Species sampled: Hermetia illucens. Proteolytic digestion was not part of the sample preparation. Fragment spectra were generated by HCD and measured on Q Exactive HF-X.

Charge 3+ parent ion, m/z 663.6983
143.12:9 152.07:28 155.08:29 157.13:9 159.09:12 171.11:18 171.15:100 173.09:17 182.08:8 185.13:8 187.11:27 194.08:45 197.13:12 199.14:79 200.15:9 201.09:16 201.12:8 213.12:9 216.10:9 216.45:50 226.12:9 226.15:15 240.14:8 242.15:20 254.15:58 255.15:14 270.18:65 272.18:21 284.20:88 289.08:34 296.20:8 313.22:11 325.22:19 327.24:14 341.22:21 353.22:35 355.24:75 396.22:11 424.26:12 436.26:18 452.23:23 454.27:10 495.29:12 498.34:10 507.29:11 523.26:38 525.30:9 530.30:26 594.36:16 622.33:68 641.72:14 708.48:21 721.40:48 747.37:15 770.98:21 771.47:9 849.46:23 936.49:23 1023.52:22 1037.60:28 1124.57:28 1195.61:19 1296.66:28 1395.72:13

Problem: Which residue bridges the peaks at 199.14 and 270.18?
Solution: Between the peaks lies a gap of 71.04, matching alanine (A), for which the residue mass is 71.04.

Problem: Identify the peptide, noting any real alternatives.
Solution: {"VVAAPGVVTATSSQVVARNY": "99%"}

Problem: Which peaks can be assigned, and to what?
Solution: 182.08 -> y1, 452.23 -> y3, 523.26 -> y4, 622.33 -> y5, 721.40 -> y6, 849.46 -> y7, 936.49 -> y8, 1023.52 -> y9, 1124.57 -> y10, 1195.61 -> y11, 1296.66 -> y12, 1395.72 -> y13, 199.14 -> b2, 270.18 -> b3, 341.22 -> b4, 495.29 -> b6, 594.36 -> b7, 171.15 -> a2, 313.22 -> a4, 226.12 -> int(APG), 240.14 -> int(AAP), 242.15 -> int(VAA), 254.15 -> int(PGV), 353.22 -> int(PGVV), 454.27 -> int(PGVVT), 525.30 -> int(PGVVTA), 200.15 -> b2 isotope

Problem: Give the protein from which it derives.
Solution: Uncharacterized protein (HERILL_LOCUS5709, A0A7R8ULE1), residues 31 to 50.